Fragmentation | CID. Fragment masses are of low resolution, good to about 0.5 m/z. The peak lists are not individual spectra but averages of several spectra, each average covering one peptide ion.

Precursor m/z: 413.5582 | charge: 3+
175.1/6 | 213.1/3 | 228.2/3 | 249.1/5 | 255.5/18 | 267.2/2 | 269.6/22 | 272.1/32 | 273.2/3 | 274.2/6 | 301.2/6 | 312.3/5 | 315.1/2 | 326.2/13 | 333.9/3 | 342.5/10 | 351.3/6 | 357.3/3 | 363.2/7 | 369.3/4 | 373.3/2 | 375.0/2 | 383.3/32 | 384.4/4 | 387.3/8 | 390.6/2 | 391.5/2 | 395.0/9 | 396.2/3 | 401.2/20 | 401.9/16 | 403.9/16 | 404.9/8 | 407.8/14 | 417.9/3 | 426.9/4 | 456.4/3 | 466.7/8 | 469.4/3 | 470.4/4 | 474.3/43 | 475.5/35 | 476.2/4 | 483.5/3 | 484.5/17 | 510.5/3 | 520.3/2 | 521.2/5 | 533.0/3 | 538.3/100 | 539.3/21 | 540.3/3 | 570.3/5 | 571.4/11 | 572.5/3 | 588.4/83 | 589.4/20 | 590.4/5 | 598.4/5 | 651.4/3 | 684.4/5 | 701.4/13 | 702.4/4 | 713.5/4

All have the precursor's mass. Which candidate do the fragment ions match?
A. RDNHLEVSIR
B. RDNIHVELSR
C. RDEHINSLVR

It is C, RDEHINSLVR.

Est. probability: 99%
Assignments: 175.1 (y1) | 269.6 (b4²⁺) | 272.1 (b2) | 274.2 (y2) | 326.2 (b5²⁺) | 351.3 (y6²⁺) | 369.3 (y3-H2O) | 383.3 (b6²⁺) | 387.3 (y3) | 401.2 (b3) | 407.8 (p-H2O³⁺) | 474.3 (y4) | 484.5 (y8²⁺) | 521.2 (b4-NH3) | 538.3 (b4) | 539.3 (b4+i) | 588.4 (y5) | 589.4 (y5+i) | 651.4 (b5) | 701.4 (y6) | 702.4 (y6+i)